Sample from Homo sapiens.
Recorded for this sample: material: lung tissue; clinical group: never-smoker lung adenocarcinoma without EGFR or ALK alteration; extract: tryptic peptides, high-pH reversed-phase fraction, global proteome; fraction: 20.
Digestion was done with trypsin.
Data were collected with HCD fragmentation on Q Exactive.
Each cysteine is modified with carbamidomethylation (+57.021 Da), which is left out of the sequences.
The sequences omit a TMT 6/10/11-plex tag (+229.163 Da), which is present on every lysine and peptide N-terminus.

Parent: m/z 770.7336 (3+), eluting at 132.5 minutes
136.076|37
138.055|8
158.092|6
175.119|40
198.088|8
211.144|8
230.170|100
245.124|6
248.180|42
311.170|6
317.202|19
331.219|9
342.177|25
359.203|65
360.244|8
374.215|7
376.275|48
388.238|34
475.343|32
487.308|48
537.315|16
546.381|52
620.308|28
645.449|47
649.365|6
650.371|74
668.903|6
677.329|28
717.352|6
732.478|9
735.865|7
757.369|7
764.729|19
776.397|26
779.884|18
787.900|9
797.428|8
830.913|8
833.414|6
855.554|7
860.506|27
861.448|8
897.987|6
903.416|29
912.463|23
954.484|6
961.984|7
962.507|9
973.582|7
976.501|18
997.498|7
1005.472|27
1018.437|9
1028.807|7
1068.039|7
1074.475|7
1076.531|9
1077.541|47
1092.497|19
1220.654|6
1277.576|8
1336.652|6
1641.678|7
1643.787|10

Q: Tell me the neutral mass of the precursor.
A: 2309.179 Da. Working: subtract the proton mass 1.00728 from the m/z, then multiply by 3.

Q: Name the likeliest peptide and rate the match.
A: SAVYPLLYRDGEQTEPSR (99%)

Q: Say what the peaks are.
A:
230.170	whole tag
650.371	b4
359.203	y3
487.308	b3
175.119	y1
136.076	imm. Y
388.238	b2
903.416	y8
860.506	b6
342.177	y3-NH3
764.729	parent-H2O 3+
317.202	b1
976.501	b15 2+
1643.787	y14-NH3
1018.437	y9
211.144	PL internal
830.913	y14 2+
861.448	b13 2+
797.428	b12 2+
360.244	a2
961.984	y16 2+
997.498	y17 2+
973.582	b7
717.352	y6
245.124	y2-NH3
158.092	y1-NH3

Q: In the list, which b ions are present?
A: b1, b2, b3, b4, b6, b7, b12, b13 and b15.